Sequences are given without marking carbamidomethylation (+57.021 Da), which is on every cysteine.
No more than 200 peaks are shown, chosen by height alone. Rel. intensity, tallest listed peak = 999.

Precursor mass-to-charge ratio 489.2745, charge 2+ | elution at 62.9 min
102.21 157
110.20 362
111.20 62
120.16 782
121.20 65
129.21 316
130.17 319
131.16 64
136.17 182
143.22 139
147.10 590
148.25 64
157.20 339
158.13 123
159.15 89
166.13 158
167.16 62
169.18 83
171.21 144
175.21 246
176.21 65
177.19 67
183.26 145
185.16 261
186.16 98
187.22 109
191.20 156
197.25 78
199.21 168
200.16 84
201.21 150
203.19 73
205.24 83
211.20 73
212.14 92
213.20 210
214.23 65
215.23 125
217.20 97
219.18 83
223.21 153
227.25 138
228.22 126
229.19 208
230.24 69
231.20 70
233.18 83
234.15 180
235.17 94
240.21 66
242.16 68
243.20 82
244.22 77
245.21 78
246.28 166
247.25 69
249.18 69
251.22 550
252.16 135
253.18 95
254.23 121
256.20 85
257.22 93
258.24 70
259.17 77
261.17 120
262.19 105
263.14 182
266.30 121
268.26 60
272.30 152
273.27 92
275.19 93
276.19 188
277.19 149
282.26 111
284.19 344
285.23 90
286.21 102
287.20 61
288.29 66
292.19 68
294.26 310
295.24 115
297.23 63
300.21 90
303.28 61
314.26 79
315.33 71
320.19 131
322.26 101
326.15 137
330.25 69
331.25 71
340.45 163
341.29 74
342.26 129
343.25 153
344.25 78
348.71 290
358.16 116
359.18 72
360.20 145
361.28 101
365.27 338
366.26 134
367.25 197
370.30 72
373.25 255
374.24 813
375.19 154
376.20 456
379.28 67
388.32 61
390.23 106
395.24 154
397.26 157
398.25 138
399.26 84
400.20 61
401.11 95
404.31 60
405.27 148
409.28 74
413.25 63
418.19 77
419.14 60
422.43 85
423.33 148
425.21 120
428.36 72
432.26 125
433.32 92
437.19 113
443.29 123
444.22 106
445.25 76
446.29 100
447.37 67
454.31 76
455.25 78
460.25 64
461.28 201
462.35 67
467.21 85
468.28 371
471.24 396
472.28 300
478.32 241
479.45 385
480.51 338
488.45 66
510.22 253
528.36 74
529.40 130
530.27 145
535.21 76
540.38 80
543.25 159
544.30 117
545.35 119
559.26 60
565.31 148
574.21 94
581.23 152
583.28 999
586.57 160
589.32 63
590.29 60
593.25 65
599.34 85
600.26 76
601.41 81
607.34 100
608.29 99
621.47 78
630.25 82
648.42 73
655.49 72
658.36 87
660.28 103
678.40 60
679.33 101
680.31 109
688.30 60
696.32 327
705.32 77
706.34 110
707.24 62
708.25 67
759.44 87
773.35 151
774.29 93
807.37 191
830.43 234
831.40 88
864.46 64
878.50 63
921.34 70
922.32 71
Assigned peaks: 110.20 is immonium H; 147.10 is y1; 254.23 is a3; 284.19 is y2; 395.24 is b4; 397.26 is y3; 468.28 is y4; 510.22 is b5; 581.23 is b6; 583.28 is y5; 678.40 is y6-H2O; 696.32 is y6
Best hit: (pyro)-QGLLDALHK
Est. probability: 99%

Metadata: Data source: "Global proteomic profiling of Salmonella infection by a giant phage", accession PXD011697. Species: Salmonella phage SPN3US. The sample: material: cells; medium: M9CA medium with glucose. Proteins were digested with trypsin. Instrument: Orbitrap Fusion Lumos. Fragment masses are of low resolution, good to about 0.5 m/z.